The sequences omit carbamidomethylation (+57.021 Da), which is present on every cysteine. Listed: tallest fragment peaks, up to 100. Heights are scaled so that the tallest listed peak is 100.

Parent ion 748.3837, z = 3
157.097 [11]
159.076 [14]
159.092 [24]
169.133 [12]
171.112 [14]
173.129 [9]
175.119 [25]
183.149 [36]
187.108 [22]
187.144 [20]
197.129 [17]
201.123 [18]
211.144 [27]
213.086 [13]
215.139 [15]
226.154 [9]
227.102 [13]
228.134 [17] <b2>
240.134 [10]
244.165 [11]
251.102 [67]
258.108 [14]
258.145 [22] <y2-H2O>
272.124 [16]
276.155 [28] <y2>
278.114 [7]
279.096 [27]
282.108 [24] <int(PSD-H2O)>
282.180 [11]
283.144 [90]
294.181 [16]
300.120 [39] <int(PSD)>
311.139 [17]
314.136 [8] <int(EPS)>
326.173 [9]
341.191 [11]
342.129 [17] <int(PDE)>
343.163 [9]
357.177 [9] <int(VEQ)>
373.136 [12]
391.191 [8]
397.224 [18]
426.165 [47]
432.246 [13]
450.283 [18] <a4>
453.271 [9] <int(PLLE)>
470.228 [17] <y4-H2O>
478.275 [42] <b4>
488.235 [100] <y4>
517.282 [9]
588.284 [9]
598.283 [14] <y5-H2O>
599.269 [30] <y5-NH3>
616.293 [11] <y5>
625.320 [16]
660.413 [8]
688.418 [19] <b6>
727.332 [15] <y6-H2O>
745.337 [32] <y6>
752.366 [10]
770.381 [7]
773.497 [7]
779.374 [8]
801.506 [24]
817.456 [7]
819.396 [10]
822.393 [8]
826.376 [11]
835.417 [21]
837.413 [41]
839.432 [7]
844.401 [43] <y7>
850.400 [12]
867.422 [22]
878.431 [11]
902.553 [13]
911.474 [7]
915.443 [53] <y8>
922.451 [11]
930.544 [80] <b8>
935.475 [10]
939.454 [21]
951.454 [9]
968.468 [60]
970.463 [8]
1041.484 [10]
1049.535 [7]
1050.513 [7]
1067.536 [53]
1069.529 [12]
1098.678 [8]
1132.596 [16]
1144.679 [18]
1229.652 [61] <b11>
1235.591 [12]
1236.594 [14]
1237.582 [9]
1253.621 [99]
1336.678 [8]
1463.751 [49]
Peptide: LNLHPLLEPSDVAVEQPDEK
Confidence: 0.90
Modified residues: none; Precursor mass error: -8.4 ppm; Intensity explained: 33%; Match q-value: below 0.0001; Protein's organism: Schistosoma mansoni; Neutral mass: 2242.129 Da; Order not shown by the fragments: L1-N2, L3-H4, P5-L6, L7-E8, P9-D11, P17-D18, E19-K20
Probably mixed in: FYDVGAEPIWVTNQFHGHK [z=3] - b2 311.139, y3 341.191, b3 426.165, y5 625.320, y7 867.422, y8 968.468, y9 1067.536, y10 1253.621, y12 1463.751

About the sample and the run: The sample material stems from Schistosoma mansoni. Experimental condition: material: male head; time: adult, 45 days after mouse infection; sex: male. Proteins were digested with trypsin.